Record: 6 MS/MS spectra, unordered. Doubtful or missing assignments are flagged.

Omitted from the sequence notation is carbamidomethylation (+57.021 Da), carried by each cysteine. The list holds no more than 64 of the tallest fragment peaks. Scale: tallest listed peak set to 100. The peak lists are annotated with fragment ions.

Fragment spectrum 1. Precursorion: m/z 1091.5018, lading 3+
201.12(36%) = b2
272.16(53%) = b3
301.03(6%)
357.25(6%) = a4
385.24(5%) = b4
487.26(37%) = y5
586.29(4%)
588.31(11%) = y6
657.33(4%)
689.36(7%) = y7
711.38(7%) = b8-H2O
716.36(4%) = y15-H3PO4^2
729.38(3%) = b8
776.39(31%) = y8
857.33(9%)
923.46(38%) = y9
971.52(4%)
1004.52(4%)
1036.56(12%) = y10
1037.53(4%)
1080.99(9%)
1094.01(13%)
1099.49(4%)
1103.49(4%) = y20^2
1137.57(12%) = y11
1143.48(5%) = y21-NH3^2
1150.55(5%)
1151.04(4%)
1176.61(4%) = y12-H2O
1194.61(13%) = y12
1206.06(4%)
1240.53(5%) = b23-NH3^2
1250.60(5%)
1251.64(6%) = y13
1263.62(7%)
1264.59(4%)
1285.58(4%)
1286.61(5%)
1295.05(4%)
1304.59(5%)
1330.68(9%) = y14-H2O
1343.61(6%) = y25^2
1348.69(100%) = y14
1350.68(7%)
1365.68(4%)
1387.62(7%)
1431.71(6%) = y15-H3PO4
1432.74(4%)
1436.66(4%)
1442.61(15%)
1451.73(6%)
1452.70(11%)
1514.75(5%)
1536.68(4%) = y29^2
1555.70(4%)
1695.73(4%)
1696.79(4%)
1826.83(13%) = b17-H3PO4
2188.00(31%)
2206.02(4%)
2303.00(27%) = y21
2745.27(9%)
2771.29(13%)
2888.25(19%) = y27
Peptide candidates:
1. TVAISDAAQLPHDYCTT[+79.9663]PGGTLFSTTPGGTR | 85%
2. TVAISDAAQLPHDY[+79.9663]CTTPGGTLFSTTPGGTR | 5%
Chemical formula: C137H215N38O51PS; Observed mass: 3271.484 Da

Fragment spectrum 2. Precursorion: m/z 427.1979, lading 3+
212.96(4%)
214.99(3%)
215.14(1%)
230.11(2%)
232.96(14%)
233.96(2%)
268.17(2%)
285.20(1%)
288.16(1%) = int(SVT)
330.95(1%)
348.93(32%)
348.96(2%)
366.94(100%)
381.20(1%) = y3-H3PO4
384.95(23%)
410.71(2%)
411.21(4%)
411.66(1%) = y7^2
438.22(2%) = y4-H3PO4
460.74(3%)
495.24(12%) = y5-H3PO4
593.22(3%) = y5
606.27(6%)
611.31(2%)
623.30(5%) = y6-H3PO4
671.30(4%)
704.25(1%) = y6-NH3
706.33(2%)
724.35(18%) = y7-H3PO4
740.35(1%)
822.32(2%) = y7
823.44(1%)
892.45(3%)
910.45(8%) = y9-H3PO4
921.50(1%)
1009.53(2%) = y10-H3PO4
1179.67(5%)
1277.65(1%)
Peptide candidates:
1. TAVSVTQGGHS[+79.9663]R | 99%
Chemical formula: C48H83N18O21P; Observed mass: 1278.572 Da

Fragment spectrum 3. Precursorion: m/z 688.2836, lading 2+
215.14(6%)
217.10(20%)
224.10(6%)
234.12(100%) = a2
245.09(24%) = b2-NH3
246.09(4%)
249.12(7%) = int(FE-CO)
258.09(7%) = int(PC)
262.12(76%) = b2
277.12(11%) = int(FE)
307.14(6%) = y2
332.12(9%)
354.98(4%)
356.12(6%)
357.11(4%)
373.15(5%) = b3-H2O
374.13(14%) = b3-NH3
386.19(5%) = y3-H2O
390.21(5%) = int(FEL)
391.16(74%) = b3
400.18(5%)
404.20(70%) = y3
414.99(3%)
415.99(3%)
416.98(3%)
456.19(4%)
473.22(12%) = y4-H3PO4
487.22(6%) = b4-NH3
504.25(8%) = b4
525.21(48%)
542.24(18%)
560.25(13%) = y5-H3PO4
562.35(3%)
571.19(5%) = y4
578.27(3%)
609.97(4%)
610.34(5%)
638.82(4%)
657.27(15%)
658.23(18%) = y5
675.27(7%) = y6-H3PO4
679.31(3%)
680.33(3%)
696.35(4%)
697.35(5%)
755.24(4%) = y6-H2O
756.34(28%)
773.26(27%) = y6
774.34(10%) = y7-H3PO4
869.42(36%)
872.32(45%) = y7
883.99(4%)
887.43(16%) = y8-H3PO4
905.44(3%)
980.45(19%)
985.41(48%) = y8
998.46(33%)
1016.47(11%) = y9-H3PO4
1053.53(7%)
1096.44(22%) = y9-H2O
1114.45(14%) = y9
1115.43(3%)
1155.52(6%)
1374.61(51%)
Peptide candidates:
1. NFELVDSS[+79.9663]PCK | 98%
Chemical formula: C55H87N14O23PS; Observed mass: 1374.553 Da

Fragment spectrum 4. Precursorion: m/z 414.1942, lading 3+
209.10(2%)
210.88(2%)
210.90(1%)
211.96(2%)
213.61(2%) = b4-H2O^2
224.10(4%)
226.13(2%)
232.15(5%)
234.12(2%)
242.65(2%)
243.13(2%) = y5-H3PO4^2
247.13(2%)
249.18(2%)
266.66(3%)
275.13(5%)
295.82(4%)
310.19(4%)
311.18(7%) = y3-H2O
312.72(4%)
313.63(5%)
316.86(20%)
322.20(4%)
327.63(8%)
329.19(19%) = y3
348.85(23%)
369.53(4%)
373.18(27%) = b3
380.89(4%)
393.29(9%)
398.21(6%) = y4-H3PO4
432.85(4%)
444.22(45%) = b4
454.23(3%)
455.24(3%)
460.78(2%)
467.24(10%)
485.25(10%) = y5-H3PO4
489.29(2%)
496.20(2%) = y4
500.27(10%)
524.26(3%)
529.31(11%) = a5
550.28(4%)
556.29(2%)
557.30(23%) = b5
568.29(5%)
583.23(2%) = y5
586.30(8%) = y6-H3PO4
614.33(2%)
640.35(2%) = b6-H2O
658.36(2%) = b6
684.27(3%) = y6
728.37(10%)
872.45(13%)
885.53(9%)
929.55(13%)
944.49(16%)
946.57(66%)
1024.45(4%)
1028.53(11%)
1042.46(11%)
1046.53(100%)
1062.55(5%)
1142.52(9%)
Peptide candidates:
1. RTDALTSS[+79.9663]PGR | 95%
Chemical formula: C46H82N17O21P; Observed mass: 1239.561 Da

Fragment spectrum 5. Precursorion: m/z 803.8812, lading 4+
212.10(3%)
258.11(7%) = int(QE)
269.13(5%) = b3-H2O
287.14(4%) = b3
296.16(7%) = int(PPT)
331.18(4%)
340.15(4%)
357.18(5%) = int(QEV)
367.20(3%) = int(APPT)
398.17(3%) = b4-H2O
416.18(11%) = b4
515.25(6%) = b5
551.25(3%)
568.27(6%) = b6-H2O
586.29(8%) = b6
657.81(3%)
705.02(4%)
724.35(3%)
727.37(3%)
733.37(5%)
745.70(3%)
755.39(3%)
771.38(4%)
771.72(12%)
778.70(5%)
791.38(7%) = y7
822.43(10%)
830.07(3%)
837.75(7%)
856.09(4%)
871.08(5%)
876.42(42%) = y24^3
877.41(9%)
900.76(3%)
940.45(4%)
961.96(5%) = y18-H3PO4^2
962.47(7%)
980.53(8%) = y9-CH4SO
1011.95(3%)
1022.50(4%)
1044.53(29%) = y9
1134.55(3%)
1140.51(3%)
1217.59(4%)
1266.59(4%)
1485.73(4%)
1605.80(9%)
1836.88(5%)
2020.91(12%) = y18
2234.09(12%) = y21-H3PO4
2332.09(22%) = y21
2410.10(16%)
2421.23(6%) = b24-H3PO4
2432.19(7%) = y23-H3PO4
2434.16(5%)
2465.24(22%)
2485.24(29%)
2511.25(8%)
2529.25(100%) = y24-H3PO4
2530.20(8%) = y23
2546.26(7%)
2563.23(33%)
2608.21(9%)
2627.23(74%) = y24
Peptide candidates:
1. GTQEVAPPTPLTPTSHTANTS[+79.9663]PRPVSGM[+15.9949]ER | 50%
2. GTQEVAPPTPLTPTS[+79.9663]HTANTSPRPVSGM[+15.9949]ER | 15%
3. GTQEVAPPTPLTPT[+79.9663]SHTANTSPRPVSGM[+15.9949]ER | 10%
4. GTQEVAPPTPLTPTSHT[+79.9663]ANTSPRPVSGM[+15.9949]ER | 10%
Observed mass: 3211.496 Da

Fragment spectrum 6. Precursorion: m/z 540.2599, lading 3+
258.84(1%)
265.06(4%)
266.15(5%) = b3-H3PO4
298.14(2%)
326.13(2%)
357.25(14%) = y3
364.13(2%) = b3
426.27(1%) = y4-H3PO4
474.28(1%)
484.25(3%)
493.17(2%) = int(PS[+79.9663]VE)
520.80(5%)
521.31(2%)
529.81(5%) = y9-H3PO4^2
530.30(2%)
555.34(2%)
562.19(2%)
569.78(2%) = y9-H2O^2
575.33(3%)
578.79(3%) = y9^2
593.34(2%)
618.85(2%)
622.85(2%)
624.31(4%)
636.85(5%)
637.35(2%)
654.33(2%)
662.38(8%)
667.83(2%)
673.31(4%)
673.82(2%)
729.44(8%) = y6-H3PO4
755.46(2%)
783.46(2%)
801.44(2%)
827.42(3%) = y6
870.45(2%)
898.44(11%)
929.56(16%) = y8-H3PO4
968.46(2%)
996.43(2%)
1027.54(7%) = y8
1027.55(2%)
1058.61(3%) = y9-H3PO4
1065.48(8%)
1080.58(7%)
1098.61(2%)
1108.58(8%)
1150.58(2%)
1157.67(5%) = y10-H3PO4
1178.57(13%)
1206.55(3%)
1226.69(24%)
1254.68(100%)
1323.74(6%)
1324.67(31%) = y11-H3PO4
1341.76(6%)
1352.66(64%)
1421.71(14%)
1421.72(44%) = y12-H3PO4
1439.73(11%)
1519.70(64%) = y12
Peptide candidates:
1. VPS[+79.9663]VESLFRS[+79.9663]PIK | 99%
Chemical formula: C67H113N17O25P2; Observed mass: 1617.758 Da

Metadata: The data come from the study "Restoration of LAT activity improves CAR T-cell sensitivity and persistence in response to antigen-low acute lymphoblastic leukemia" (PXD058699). Source species: Homo sapiens. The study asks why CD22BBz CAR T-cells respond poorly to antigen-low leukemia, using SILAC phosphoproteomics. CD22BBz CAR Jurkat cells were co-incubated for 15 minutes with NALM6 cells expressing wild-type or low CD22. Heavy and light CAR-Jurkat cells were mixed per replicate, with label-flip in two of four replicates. The protein sample was treated with trypsin for digestion. The mass spectrometer used for acquisition was Q Exactive HF-X. The peak lists were processed by MaxQuant, which moves fragments of known charge to their 1+ m/z.